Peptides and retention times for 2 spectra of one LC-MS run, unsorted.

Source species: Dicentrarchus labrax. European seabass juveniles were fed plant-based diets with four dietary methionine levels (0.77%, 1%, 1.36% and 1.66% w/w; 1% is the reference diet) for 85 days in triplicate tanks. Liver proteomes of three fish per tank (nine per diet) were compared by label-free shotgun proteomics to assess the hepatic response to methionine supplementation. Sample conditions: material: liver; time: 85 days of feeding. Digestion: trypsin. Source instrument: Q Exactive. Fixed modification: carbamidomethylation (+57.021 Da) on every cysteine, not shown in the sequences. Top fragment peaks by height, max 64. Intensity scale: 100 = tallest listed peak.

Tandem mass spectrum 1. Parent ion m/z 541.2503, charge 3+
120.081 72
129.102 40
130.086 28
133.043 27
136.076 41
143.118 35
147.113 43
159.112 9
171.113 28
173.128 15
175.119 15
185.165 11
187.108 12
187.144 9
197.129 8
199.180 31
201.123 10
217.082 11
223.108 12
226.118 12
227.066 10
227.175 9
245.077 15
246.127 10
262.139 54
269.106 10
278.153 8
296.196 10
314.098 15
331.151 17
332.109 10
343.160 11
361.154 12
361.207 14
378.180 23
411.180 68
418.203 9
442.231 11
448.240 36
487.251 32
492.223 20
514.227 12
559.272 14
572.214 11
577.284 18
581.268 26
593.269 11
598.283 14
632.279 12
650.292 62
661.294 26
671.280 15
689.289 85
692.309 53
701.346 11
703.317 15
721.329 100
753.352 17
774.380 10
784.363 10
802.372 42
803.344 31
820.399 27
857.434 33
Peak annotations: 120.081 (imm F); 129.102 (y1-H2O); 130.086 (y1-NH3); 133.043 (a1); 147.113 (y1); 159.112 (int SV-CO); 187.108 (int SV); 217.082 (int ES); 227.066 (int DE-H2O); 245.077 (int DE); 246.127 (a2); 262.139 (y2); 269.106 (int HM); 314.098 (int DES-H2O); 332.109 (int DES); 361.207 (y3); 411.180 (b3); 448.240 (y4); 514.227 (b8-H2O++); 559.272 (y5-H2O); 577.284 (y5); 661.294 (a5); 671.280 (b5-H2O); 689.289 (b5); 692.309 (y6); 774.380 (a6); 784.363 (b6-H2O); 802.372 (b6); 803.344 (y7-NH3)
Leading candidate: CLHMFLQDESVDK, near certain, 99%
Eluted at 66.9 min

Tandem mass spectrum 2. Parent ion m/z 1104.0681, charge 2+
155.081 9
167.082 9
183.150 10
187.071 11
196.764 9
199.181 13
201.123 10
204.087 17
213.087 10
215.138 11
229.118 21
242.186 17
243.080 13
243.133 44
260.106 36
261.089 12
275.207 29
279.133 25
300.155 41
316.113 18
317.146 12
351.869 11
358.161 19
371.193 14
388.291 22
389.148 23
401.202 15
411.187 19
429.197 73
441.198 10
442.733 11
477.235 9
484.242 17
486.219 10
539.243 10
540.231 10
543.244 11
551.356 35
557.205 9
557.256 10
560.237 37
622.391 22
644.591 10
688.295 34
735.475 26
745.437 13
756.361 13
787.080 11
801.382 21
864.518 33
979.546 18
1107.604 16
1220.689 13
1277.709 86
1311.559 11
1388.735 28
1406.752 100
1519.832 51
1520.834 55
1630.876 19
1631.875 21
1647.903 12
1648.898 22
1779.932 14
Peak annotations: 187.071 (b2); 201.123 (int DL-CO); 215.138 (int LE-CO); 229.118 (int DL); 242.186 (int LK); 243.080 (int EM-H2O); 243.133 (int LE); 260.106 (int MQ); 261.089 (int EM); 275.207 (y2); 300.155 (b3); 358.161 (int DLE); 371.193 (int QIE); 388.291 (y3); 389.148 (int EMQ); 401.202 (a4); 411.187 (b4-H2O); 429.197 (b4); 477.235 (int ELAY); 486.219 (int LQDE); 551.356 (y4); 560.237 (b5); 622.391 (y5); 688.295 (b6); 735.475 (y6); 801.382 (b7); 864.518 (y7); 979.546 (y8); 1107.604 (y9); 1220.689 (y10); 1277.709 (y11); 1388.735 (y12-H2O); 1406.752 (y12); 1519.832 (y13); 1520.834 (y13 M+1); 1630.876 (y14-NH3); 1631.875 (y14-NH3 M+1); 1647.903 (y14); 1648.898 (y14 M+1)
Leading candidate: ADLEMQIEGLQDELAYLKK, near certain, 99%
Eluted at 135.1 min